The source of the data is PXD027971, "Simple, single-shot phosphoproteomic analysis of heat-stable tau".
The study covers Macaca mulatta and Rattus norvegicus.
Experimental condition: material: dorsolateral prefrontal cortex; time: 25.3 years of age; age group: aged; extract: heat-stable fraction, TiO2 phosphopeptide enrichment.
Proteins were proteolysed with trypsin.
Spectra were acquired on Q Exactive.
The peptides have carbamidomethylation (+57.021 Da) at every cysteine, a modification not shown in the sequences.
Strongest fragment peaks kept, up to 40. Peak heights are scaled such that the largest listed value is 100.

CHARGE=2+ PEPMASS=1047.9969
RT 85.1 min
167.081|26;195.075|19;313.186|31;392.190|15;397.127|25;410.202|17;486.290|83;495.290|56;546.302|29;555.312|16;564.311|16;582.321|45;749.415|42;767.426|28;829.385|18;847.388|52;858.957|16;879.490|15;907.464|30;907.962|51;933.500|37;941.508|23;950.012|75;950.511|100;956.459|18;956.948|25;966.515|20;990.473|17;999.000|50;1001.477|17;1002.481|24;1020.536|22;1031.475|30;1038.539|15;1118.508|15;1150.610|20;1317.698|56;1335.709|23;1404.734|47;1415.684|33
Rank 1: LS(+79.97)PSKSPSLSPSPPS(+79.97)PLEK, probability 90%
Elemental formula: C86H145N21O35P2 | Mass error: +5.0 ppm | Bonds covered: 6 of 18 | Neutral mass: 2093.979 Da
Peak annotations:
167.081|26 (?);195.075|19 (?);313.186|31 (internal-PSK);392.190|15 (?);397.127|25 (?);410.202|17 (?);486.290|83 (y4);495.290|56 (b5-H3PO4);546.302|29 (?);555.312|16 (y5-H3PO4);564.311|16 (?);582.321|45 (b6-H3PO4);749.415|42 (y7-H3PO4);767.426|28 (?);829.385|18 (y7-H2O);847.388|52 (y7);858.957|16 (y17-H3PO4++);879.490|15 (b9-H3PO4);907.464|30 (?);907.962|51 (y17++);933.500|37 (y9-H3PO4);941.508|23 (?);950.012|75 (?);950.511|100 (?);956.459|18 (?);956.948|25 (?);966.515|20 (b10-H3PO4);990.473|17 (?);999.000|50 (precursor-H3PO4++);1001.477|17 (?);1002.481|24 (?);1020.536|22 (y10-H3PO4);1031.475|30 (y9);1038.539|15 (?);1118.508|15 (y10);1150.610|20 (b12-H3PO4);1317.698|56 (y13-H3PO4);1335.709|23 (?);1404.734|47 (y14-H3PO4);1415.684|33 (y13)